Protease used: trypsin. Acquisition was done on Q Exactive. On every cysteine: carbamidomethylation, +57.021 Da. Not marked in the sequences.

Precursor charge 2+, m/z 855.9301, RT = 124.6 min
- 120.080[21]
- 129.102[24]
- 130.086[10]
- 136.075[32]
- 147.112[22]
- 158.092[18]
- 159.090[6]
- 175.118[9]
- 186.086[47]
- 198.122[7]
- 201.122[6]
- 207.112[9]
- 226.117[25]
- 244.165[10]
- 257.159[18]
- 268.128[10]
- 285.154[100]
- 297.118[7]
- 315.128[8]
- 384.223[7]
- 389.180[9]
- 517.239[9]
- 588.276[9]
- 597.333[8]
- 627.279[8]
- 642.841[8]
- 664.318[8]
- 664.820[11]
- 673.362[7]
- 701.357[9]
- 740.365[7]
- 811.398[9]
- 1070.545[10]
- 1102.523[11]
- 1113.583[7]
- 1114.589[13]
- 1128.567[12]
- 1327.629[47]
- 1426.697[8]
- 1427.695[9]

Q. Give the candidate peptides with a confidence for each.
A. NAVVPQYQALFSMDK
Assignment confidence: 0.99

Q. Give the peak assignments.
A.
ion	m/z
imm. F	120.08
y1-H2O	129.10
y1-NH3	130.09
imm. Y	136.08
y1	147.11
a2	158.09
b2	186.09
internal-PQ-CO	198.12
internal-PQ	226.12
a3	257.16
b3-NH3	268.13
b3	285.15
b4	384.22
internal-PQY	389.18
internal-PQYQ	517.24
internal-PQYQA	588.28
y5	627.28
y11++	664.32
y11++ M+1	664.82
internal-PQYQAL	701.36
y6	740.37
y7	811.40
y9	1102.52
y11	1327.63
y12	1426.70
y12 M+1	1427.70

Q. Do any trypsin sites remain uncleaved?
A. It has none.

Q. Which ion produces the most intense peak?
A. The ion b3 accounts for m/z 285.154: the first 3 residues (NAV), charge 1+.